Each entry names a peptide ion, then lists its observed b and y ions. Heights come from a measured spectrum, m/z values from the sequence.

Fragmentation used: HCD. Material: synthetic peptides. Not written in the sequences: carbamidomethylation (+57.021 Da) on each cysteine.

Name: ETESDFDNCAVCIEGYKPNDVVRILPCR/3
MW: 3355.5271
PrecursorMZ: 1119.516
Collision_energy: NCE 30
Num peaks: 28
175.119 15 y1
231.098 10 b2
360.140 5 b3
432.202 16 y3
447.172 2 b4
457.274 3 y7^2
506.808 26 y8^2
545.286 5 y4
562.199 8 b5
564.321 5 y9^2
621.343 3 y10^2
658.370 5 y5
669.869 86 y11^2
733.917 26 y12^2
815.448 15 y13^2
843.959 68 y14^2
908.480 49 y15^2
965.022 27 y16^2
1012.608 19 y8
1045.038 100 y17^2
1094.572 39 y18^2
1130.090 36 y19^2
1210.106 23 y20^2
1267.127 31 y21^2
1324.641 18 y22^2
1338.731 2 y11
1499.204 11 y25^2
1563.726 4 y26^2

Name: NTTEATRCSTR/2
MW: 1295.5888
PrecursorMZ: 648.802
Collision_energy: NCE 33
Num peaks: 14
175.119 100 y1
216.098 57 b2
276.167 9 y2
363.199 12 y3
426.211 71 y7^2
446.188 11 b4
490.733 12 y8^2
523.229 31 y4
541.256 16 y9^2
591.780 17 y10^2
618.273 22 b6
774.374 24 b7
851.415 11 y7
1122.484 27 b10

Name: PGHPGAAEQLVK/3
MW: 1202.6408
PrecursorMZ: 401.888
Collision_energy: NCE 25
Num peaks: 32
146.574 2 b3^2
147.113 27 y1
155.081 6 b2
180.136 1 y3^2
223.611 38 b5^2
246.181 14 y2
259.130 28 b6^2
292.140 58 b3
294.648 11 b7^2
308.687 1 y5^2
344.205 3 y6^2
359.169 10 b8^2
359.265 7 y3
379.724 1 y7^2
389.193 1 b4
423.199 41 b9^2
446.215 9 b5
456.761 100 y9^2
479.741 11 b10^2
487.324 13 y4
517.252 13 b6
529.275 1 b11^2
553.801 13 y11^2
588.289 8 b7
616.366 22 y5
687.404 26 y6
717.331 7 b8
758.441 20 y7
815.462 24 y8
845.390 18 b9
912.515 11 y9
958.474 8 b10

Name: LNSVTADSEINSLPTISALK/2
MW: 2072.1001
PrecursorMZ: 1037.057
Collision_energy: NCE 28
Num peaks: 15
147.113 12 y1
228.134 22 b2
315.166 28 b3
418.266 40 y4
701.346 11 b7
729.451 100 y7
842.535 15 y8
917.421 10 b9
929.567 14 y9
1043.609 41 y10
1156.694 31 y11
1372.768 30 y13
1487.795 26 y14
1558.832 27 y15
1659.880 27 y16

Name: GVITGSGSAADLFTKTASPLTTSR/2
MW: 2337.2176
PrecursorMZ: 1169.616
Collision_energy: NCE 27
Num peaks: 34
175.119 14 y1
262.151 8 y2
270.181 13 b3
363.199 17 y3
371.229 14 b4
464.246 10 y4
515.282 6 b6
659.336 10 b8
674.383 80 y6
730.373 14 b9
761.415 55 y7
801.410 15 b10
832.452 42 y8
883.968 18 y17^2
912.479 18 y18^2
916.437 42 b11
933.500 100 y9
955.995 22 y19^2
984.505 28 y20^2
1029.521 23 b12
1035.029 73 y21^2
1061.595 33 y10
1091.571 45 y22^2
1162.643 68 y11
1176.589 20 b13
1309.711 56 y12
1422.795 62 y13
1506.780 12 b16
1537.822 38 y14
1577.817 24 b17
1608.859 21 y15
1664.849 17 b18
1679.896 19 y16
1910.982 8 y19

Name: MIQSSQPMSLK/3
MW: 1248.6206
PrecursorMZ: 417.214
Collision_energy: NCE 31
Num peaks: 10
147.113 41 y1
245.132 17 b2
260.197 10 y2
288.165 35 y5^2
347.229 42 y3
373.190 22 b3
478.269 26 y4
575.322 100 y5
790.413 4 y7
877.445 5 y8

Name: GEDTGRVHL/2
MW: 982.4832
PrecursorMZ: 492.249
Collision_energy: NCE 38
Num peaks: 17
132.102 8 y1
187.071 72 b2
269.161 51 y2
302.098 15 b3
341.703 16 y6^2
368.229 8 y3
399.217 9 y7^2
403.146 4 b4
426.702 7 b8^2
463.738 3 y8^2
524.330 7 y4
581.352 54 y5
616.269 55 b6
682.399 83 y6
715.337 18 b7
797.426 100 y7
852.396 8 b8

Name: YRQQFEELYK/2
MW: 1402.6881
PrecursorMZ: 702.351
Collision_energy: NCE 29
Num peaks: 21
147.113 52 y1
310.176 78 y2
320.172 8 b2
423.260 20 y3
426.704 7 b6^2
448.230 3 b3
491.225 23 b7^2
547.767 9 b8^2
552.303 13 y4
576.289 7 b4
620.820 2 y9^2
629.299 2 b9^2
681.345 6 y5
723.357 9 b5
828.414 4 y6
852.400 26 b6
956.472 1 y7
981.442 100 b7
1084.531 9 y8
1094.526 100 b8
1257.590 51 b9

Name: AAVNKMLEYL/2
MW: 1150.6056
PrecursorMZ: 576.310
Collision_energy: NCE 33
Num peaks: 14
132.102 69 y1
143.081 41 b2
242.150 15 b3
295.165 100 y2
356.193 9 b4
429.231 2 b8^2
484.288 13 b5
615.328 38 b6
728.412 35 b7
796.427 13 y6
857.455 86 b8
910.470 31 y7
1009.539 13 y8
1020.518 12 b9

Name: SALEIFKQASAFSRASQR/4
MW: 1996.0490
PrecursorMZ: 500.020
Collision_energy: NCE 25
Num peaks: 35
159.076 17 b2
175.119 1 y1
272.160 5 b3
337.177 1 y9^3
352.694 1 y6^2
360.856 1 y10^3
390.210 1 y3
395.229 1 b7^2
401.203 4 b4
403.543 1 y11^3
426.228 3 y7^2
446.241 5 y12^3
459.258 2 b8^2
461.247 1 y4
461.746 4 y8^2
494.777 1 b9^2
495.264 13 y13^3
505.262 13 y9^2
514.287 1 b5
532.958 26 y14^3
538.293 1 b10^2
540.781 8 y10^2
575.973 44 y15^3
604.810 8 y11^2
608.320 4 b17^3
613.667 100 y16^3
637.346 11 y17^3
661.356 1 b6
668.858 2 y12^2
742.392 2 y13^2
789.451 1 b7
798.934 1 y14^2
863.455 1 y15^2
917.509 1 b8
988.546 1 b9